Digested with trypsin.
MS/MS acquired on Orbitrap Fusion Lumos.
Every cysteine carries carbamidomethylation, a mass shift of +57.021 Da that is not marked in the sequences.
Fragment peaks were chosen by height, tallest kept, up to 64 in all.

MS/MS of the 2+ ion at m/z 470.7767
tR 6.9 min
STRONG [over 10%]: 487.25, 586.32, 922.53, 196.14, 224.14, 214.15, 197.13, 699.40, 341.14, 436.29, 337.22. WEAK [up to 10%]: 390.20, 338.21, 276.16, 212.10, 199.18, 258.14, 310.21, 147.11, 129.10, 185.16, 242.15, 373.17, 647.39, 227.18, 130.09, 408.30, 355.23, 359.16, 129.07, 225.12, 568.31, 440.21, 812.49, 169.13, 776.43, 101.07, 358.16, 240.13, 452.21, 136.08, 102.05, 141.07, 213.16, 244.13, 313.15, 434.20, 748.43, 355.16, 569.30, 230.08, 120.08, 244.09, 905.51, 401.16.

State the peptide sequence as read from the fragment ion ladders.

Precursor m/z 470.7767, charge 2+, neutral mass 939.539 Da.

Beginning at water plus a proton (19.018), read the y ions from the C-terminus:
y1 147.11: +128.09 = K
y2 276.16: +129.05 = E
y3 390.20: +114.04 = N
y4 487.25: +97.05 = P
y5 586.32: +99.07 = V
y6 699.40: +113.08 = L/I
y7 812.49: +113.09 = L/I
Mass difference, last y ion to MH+: 128.06 = Q

Starting from a proton (1.007), the b series reads from the N-terminus:
b2 242.15: +241.14 = perhaps L/I + Q (order unknown)
b3 355.23: +113.08 = L/I

Match = QLIVPNEK, mass (calc.) = 939.539 Da. Caveat: nothing in these steps tells L from I.

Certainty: almost certain
What each peak is:
y4: 487.25
y5: 586.32
b2-18: 224.14
a2: 214.15
int VP: 197.13
y6: 699.40
int PNE: 341.14
b4-18: 436.29
b3-18: 337.22
y3: 390.20
b3-17: 338.21
y2: 276.16
int PN: 212.10
int LI-28: 199.18
y2-18: 258.14
int IVP: 310.21
y1: 147.11
y1-18: 129.10
int IV-28: 185.16
b2: 242.15
y3-17: 373.17
b6-18: 647.39
int LI: 227.18
y1-17: 130.09
b3: 355.23
b2-17: 225.12
y5-18: 568.31
int VPNE: 440.21
y7: 812.49
int VP-28: 169.13
b7-18: 776.43
a1: 101.07
imm E: 102.05
int IV: 213.16
y4^2+: 244.13
y5-17: 569.30
int NE: 244.09